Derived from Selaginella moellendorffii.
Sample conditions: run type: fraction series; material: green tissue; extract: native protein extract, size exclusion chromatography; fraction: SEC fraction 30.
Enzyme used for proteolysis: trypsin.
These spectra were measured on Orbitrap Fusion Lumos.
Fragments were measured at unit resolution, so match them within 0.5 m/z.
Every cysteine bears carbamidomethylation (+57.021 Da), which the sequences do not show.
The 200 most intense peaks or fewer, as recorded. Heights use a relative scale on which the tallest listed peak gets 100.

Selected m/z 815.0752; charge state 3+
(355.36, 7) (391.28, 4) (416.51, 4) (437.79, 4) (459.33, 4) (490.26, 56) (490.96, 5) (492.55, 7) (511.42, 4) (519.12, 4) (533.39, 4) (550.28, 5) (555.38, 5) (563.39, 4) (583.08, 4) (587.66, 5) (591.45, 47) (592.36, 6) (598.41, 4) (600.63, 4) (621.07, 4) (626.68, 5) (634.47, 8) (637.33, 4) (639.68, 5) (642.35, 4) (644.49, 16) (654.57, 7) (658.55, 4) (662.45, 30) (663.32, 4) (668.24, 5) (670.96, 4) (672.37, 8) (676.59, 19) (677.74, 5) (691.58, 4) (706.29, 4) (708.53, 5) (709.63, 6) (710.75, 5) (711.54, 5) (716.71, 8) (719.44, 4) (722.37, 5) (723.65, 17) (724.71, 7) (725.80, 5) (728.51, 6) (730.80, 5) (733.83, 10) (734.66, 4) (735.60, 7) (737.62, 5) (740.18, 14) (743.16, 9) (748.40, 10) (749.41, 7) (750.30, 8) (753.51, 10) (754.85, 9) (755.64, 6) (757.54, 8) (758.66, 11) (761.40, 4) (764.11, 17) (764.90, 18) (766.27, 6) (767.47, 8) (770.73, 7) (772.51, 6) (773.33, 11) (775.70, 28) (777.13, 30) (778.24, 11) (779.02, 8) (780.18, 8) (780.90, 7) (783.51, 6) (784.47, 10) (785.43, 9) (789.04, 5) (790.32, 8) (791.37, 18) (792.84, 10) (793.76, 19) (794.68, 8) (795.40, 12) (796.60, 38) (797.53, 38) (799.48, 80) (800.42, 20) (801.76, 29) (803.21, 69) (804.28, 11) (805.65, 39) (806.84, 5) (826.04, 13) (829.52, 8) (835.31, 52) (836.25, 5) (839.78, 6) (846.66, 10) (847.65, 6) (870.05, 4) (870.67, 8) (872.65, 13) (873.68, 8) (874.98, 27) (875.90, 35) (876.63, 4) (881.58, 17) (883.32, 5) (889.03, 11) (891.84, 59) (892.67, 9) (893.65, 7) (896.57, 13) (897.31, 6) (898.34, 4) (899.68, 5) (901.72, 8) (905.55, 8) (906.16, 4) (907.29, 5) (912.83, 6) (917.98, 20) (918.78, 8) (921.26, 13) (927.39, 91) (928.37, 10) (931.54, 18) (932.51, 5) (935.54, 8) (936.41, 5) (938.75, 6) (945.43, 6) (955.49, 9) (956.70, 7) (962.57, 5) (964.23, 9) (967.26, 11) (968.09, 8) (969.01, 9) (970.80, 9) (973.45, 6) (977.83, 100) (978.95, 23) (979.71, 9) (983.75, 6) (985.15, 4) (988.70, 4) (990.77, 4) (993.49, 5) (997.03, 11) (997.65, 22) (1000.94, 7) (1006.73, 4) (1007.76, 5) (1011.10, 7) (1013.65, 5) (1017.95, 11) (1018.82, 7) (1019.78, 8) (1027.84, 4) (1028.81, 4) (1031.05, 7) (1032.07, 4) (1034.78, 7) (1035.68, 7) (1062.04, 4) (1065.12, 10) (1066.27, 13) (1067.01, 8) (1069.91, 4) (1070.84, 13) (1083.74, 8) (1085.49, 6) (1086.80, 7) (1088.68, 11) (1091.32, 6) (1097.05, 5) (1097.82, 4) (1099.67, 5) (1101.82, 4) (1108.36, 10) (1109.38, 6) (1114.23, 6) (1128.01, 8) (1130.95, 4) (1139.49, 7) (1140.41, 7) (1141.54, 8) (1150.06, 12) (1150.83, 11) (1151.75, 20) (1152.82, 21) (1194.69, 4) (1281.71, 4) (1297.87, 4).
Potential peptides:
1) TAFEDAHQLSELLAAAIATGEER (90%)
Modified residues: none
Molecular formula: C105H167N29O38
Share of listed intensity explained: 25%
Bonds covered: 8 of 22
Precursor neutral mass: 2442.204 Da
Order not fixed by the main ion series: T1-L9, S10-L13, G20-E21, E22-R23
Peak labels: 490.26: y4, 591.45: y5, 662.45: y6, 846.66: y8, 988.70: y10, 1013.65: b9, 799.48: b15(2+), 835.31: b16(2+), 891.84: b17(2+), 927.39: b18(2+), 977.83: b19(2+), 1070.84: b21(2+), 829.52: y8-NH3, 592.36: y5+i, 663.32: y6+i, 847.65: y8+i